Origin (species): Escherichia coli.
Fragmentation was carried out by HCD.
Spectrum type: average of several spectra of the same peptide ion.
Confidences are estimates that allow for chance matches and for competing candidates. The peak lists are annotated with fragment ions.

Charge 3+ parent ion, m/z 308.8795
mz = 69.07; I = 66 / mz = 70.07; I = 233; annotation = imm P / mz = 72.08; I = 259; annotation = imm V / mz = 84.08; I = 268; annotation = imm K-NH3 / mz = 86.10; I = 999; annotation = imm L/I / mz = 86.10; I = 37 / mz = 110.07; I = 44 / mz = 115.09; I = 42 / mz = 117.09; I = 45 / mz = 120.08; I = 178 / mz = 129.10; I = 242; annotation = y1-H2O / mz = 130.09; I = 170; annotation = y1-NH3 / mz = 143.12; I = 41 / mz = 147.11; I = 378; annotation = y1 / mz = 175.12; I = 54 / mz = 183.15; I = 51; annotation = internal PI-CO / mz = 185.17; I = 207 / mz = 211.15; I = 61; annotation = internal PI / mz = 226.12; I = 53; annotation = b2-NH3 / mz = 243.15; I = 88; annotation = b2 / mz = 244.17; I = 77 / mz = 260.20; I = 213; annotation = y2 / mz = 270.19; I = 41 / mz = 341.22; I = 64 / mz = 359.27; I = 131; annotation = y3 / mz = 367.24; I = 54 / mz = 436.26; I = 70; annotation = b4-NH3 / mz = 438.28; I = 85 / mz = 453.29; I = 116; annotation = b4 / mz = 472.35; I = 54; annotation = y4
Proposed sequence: NKPILVIK (confidence 99%)
Chemical formula: C44H81N11O10 | Theoretical neutral mass: 923.6168 Da | Matched intensity: 77% | Backbone bonds with an ion: 5 of 7